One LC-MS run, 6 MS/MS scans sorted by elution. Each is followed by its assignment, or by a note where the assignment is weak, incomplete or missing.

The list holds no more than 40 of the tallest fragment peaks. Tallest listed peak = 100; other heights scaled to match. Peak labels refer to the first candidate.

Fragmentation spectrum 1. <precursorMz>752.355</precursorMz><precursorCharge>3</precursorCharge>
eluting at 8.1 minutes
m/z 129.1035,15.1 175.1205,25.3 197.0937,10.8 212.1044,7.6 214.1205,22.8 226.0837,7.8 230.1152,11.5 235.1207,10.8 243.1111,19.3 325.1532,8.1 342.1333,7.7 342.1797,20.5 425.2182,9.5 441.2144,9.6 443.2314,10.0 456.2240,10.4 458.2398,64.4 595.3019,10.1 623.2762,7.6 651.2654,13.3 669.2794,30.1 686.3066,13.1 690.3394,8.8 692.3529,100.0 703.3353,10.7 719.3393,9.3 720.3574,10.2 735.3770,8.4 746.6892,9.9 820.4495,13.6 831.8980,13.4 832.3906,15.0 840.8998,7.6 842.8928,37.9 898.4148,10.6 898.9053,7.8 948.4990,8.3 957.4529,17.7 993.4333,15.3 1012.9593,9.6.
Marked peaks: 175.1205 -> y1; 458.2398 -> y4; 595.3019 -> y5; 692.3529 -> y6; 820.4495 -> y7; 842.8928 -> y15(2+); 957.4529 -> y17(2+); 719.3393 -> y19(3+); 214.1205 -> b2; 342.1797 -> b3; 443.2314 -> b4; 441.2144 -> y4-17; 898.4148 -> y16-17(2+); 1012.9593 -> y18-17(2+); 197.0937 -> b2-17; 325.1532 -> b3-17; 425.2182 -> b4-18; 746.6892 -> parent-17(3+); 212.1044 -> int. QT-18; 230.1152 -> int. QT; 235.1207 -> int. PH; 243.1111 -> int. NQ
Peptide candidates:
- VNQTQPEDTSGQQKPHPGER and a sodium ion in place of a proton (+21.982 Da), position not fixed by the fragments (fairly confident)
Organism: Homo sapiens

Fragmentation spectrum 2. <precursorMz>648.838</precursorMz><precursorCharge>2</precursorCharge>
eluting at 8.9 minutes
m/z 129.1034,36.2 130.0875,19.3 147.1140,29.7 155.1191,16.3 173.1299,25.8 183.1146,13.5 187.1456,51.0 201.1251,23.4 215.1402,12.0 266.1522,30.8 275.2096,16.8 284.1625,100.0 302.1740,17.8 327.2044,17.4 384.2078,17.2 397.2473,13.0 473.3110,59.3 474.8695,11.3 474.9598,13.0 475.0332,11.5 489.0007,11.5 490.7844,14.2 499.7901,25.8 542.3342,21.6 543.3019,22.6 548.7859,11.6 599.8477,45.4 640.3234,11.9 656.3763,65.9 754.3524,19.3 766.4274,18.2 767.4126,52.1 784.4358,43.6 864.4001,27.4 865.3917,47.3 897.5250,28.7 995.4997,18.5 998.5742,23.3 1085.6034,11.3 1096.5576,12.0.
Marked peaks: 147.1140 -> y1; 275.2096 -> y2; 473.3110 -> y4; 754.3524 -> y6; 995.4997 -> y8; 1096.5576 -> y9; 201.1251 -> b2; 302.1740 -> b3; 129.1034 -> y1-18; 130.0875 -> y1-17; 542.3342 -> y5-98; 656.3763 -> y6-98; 784.4358 -> y7-98; 864.4001 -> y7-18; 865.3917 -> y7-17; 897.5250 -> y8-98; 998.5742 -> y9-98; 499.7901 -> y9-98(2+); 1085.6034 -> y10-98; 543.3019 -> y10-98(2+); 183.1146 -> b2-18; 284.1625 -> b3-18; 397.2473 -> b4-18; 173.1299 -> a2; 599.8477 -> parent-98(2+); 640.3234 -> parent-17(2+); 187.1456 -> int. TI-28; 215.1402 -> int. TI; 327.2044 -> int. PTK
Peptide candidates:
- LSTIQNS[+79.9663]PTKK (confident)
Organism: Homo sapiens
Residues the ladder does not order: L1-S2, I4-Q5, N6-S7, P8-T9

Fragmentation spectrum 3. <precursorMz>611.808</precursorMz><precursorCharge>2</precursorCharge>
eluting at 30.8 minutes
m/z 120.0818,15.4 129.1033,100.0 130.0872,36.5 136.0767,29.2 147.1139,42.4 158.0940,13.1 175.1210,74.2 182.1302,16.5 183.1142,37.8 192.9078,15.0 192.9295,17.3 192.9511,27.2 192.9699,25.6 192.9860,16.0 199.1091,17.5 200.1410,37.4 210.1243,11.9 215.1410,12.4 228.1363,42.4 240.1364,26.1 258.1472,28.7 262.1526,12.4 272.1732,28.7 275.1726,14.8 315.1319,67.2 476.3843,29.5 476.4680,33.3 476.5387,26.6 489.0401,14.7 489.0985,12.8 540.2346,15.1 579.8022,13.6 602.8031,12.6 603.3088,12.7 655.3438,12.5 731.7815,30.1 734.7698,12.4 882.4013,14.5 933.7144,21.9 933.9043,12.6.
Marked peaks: 147.1139 -> y1; 540.2346 -> y4; 882.4013 -> y7; 228.1363 -> b2; 129.1033 -> y1-18; 130.0872 -> y1-17; 258.1472 -> y2-18; 210.1243 -> b2-18; 200.1410 -> a2; 602.8031 -> parent-18(2+); 603.3088 -> parent-18(2+)+i
Peptide candidates:
- QVLDNLTM[+31.9898]EK (tentative)

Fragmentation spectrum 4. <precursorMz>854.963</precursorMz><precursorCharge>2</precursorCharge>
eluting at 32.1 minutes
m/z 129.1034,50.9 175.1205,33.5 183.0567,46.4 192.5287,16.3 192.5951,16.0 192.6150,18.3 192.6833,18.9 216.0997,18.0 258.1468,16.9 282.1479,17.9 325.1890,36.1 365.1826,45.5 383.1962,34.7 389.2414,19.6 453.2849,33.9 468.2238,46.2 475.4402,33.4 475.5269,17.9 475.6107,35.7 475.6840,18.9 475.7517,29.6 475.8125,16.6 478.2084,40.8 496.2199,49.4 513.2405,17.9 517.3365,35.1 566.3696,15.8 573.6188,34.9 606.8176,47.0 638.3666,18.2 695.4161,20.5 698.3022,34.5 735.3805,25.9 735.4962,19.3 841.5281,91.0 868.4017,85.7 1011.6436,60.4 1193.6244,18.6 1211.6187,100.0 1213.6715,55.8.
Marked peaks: 389.2414 -> y3; 517.3365 -> y4; 841.5281 -> y7; 1011.6436 -> y9; 496.2199 -> b5; 698.3022 -> b6; 868.4017 -> b8; 129.1034 -> y1-18; 258.1468 -> y2-18; 478.2084 -> b5-18; 468.2238 -> a5; 325.1890 -> int. PVQ; 453.2849 -> int. PVQK; 566.3696 -> int. PVQKL; 695.4161 -> int. PVQKLE
Peptide candidates:
- AAESHW[+15.9949]GLPVQKLEK (tentative)

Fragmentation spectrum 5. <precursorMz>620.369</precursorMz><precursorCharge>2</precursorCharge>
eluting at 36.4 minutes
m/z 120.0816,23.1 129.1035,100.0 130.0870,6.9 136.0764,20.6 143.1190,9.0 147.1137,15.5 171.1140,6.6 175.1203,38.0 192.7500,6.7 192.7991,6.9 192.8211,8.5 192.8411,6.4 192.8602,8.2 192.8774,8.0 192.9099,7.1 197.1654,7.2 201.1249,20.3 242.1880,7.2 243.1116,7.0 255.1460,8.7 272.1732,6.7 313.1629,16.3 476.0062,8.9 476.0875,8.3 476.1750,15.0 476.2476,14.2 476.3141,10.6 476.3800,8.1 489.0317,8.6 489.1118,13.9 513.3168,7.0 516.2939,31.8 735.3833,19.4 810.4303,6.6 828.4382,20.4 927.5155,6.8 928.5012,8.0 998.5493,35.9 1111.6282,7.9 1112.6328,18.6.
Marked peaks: nothing assigned
Peptide candidates: not identified

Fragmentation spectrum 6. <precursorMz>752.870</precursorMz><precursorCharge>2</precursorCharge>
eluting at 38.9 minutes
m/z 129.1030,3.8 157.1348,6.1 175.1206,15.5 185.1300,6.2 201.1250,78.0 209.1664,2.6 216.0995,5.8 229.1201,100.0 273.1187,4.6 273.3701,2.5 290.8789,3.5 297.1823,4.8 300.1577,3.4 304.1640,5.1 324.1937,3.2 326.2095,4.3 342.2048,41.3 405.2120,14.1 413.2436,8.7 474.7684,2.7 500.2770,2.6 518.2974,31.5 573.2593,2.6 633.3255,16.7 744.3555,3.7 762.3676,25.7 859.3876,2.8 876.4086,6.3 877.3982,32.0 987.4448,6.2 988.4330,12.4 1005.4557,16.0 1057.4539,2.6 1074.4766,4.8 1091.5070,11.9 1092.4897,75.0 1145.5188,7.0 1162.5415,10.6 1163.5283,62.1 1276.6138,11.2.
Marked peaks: 175.1206 -> y1; 304.1640 -> y2; 405.2120 -> y3; 518.2974 -> y4; 633.3255 -> y5; 762.3676 -> y6; 877.3982 -> y7; 1005.4557 -> y8; 1092.4897 -> y9; 1163.5283 -> y10; 1276.6138 -> y11; 229.1201 -> b2; 342.2048 -> b3; 413.2436 -> b4; 500.2770 -> b5; 859.3876 -> y7-18; 988.4330 -> y8-17; 1074.4766 -> y9-18; 1145.5188 -> y10-18; 573.2593 -> y10-18(2+); 324.1937 -> b3-18; 201.1250 -> a2; 744.3555 -> parent-17(2+); 157.1348 -> int. LA-28; 185.1300 -> int. LA; 216.0995 -> int. SQ
Peptide candidates:
- DLLASQN[+0.9840]EDLTER (confident)
Organism: Homo sapiens
Residues the ladder does not order: D1-L2

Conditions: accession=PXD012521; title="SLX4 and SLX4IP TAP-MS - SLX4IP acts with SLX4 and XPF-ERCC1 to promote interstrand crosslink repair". Taxon: Homo sapiens. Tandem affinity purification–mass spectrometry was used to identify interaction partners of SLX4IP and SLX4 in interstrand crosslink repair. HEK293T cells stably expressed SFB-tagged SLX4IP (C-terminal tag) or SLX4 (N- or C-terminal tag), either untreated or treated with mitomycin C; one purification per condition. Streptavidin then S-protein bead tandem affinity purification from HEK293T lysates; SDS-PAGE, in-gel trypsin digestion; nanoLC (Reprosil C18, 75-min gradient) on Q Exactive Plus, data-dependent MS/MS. Sample details: strain: HEK293T; material: cells; genotype: stable expression of C-terminal SFB-tagged SLX4IP; treatment: mitomycin C; dose: 100 ng/ml; time: 24 h; extract: tandem affinity purification (streptavidin and S-protein beads). Cleavage enzyme: trypsin. MS2 fragmentation method: HCD.